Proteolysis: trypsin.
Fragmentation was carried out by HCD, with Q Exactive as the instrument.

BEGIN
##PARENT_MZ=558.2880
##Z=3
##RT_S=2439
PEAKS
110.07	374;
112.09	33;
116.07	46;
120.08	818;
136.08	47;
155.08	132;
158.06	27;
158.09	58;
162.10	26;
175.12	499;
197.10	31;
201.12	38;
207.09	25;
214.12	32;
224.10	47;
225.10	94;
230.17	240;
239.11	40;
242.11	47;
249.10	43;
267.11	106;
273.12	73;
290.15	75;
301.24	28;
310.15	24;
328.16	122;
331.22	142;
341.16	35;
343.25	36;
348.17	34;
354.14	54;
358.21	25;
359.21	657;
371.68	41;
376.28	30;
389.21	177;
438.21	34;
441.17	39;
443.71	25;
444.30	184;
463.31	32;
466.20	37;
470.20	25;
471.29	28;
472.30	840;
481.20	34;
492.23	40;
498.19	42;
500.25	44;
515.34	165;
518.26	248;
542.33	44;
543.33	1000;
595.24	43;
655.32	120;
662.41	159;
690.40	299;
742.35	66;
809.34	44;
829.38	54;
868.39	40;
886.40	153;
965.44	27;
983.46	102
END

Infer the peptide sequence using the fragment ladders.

Neutral precursor mass: 1671.842 Da, from m/z 558.2880 at charge 3+.

y ions in order from the C-terminus, measured from water plus a proton (19.018):
y1 175.12: +156.10 = R
y2 290.15: +115.03 = D
y3 389.21: +99.06 = V
y4 518.26: +129.05 = E
y5 655.32: +137.06 = H
y6 742.35: +87.03 = S
y7 829.38: +87.03 = S
y8 886.40: +57.02 = G
y9 983.46: +97.06 = P
Last y ion to whole peptide (MH+): 689.39 = an unassigned stretch

b series (read from the N-terminus; start 1.007, a proton):
b1 359.21: +358.20 = E with the terminal +229.16
b2 472.30: +113.09 = L/I
b3 543.33: +71.03 = A
b4 690.40: +147.07 = F

This spectrum was matched to [+229.1629]-ELAFPGSSHEVDR, which has a computed mass of 1671.842 Da. Caveat: nothing in these steps tells L from I.

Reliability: secure
Assigned peaks:
ion	m/z
b3	543.33
b2	472.30
imm F	120.08
b1	359.21
y1	175.12
imm H	110.07
b4	690.40
y4	518.26
tag ion	230.17
a2	444.30
y3	389.21
a3	515.34
a4	662.41
y8	886.40
a1	331.22
internal PG	155.08
y5++	328.16
y5	655.32
internal HE	267.11
y9	983.46
internal SH	225.10
y2	290.15
y2-NH3	273.12
y6	742.35
y1-NH3	158.09
y7	829.38
internal SHE	354.14
internal PGS	242.11
internal PGS-H2O	224.10
y4-H2O	500.25
internal HE-H2O	249.10
internal PGSSHE	595.24
y6++	371.68
y9++	492.23
y8-H2O	868.39
internal HE-CO	239.11
internal SSHE	441.17
internal PGSSH	466.20
internal HEVD	481.20
imm R-NH3	112.09
internal SH-CO	197.10
y9-H2O	965.44
internal SH-H2O	207.09
y8++	443.71